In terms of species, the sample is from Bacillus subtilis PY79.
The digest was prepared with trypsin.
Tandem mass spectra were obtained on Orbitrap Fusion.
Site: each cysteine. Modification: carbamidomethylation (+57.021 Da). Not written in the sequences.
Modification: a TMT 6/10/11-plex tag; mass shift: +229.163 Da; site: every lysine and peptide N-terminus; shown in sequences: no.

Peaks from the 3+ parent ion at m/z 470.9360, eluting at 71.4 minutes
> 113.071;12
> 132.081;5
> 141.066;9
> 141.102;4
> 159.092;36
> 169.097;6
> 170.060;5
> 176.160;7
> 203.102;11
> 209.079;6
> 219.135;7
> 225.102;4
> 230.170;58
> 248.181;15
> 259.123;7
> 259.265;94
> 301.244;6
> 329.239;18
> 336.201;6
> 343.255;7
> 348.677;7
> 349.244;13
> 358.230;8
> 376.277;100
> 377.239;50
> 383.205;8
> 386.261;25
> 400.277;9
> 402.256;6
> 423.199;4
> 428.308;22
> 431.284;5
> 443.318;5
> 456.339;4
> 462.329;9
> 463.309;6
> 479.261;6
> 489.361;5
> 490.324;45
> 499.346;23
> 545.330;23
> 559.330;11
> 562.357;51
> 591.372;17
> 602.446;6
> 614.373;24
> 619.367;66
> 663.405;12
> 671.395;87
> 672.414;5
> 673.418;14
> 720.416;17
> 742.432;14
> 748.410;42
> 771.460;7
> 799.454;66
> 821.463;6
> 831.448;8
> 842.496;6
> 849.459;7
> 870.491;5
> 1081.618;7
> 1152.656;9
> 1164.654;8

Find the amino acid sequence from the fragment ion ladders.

Neutral precursor mass: 1409.786 Da, from m/z 470.9360 at charge 3+.

y series read C-terminus first; origin at water plus a proton (19.018):
y1 376.277: +357.259 = K(+229.16)
y2 562.357: +186.080 = W
y3 663.405: +101.048 = T
Remaining mass between the last y ion and MH+: 747.39 = a stretch that the mass alone does not identify

Reading the b ions from the N-terminus, with a proton (1.007) as the start:
b1 377.239: +376.232 = F with the terminal +229.16
b2 490.324: +113.085 = L/I
b3 619.367: +129.043 = E
b4 748.410: +129.043 = E
b5 849.459: +101.049 = T
How far from the last b ion to MH+ minus water? 543.32 = a gap that may be K(+229.16) + W (this step gives no order)

The matching sequence is FLEETWK, which has a calculated mass of 1409.796 Da. Note that the steps do not separate L from I.

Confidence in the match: 0.90
Annotation:
  159.092 imm(W)
  230.170 tag ion
  349.244 a1
  376.277 y1
  377.239 b1
  462.329 a2
  490.324 b2
  545.330 y2-NH3
  562.357 y2
  591.372 a3
  619.367 b3
  663.405 y3
  720.416 a4
  748.410 b4
  821.463 a5
  831.448 b5-H2O
  849.459 b5